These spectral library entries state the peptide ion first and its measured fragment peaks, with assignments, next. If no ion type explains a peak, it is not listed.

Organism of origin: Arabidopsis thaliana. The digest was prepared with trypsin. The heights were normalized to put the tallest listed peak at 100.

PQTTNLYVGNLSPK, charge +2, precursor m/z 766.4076
1. 147.112=15% y1
2. 198.122=17% a2
3. 216.096=5% internal-TN
4. 226.117=58% b2
5. 226.153=8% y2-H2O
6. 244.164=47% y2
7. 309.154=4% b3-H2O
8. 327.163=20% b3
9. 331.195=27% y3
10. 410.202=5% b4-H2O
11. 525.228=10% b5-NH3
12. 542.250=9% b5
13. 615.344=38% y6
14. 638.314=4% b6-NH3
15. 655.338=14% b6
16. 714.410=36% y7
17. 757.399=27% p-H2O²⁺
18. 877.472=59% y8
19. 990.564=27% y9
20. 1104.591=30% y10
21. 1205.653=40% y11
22. 1306.692=100% y12
23. 1434.741=4% y13
Match probability: 99%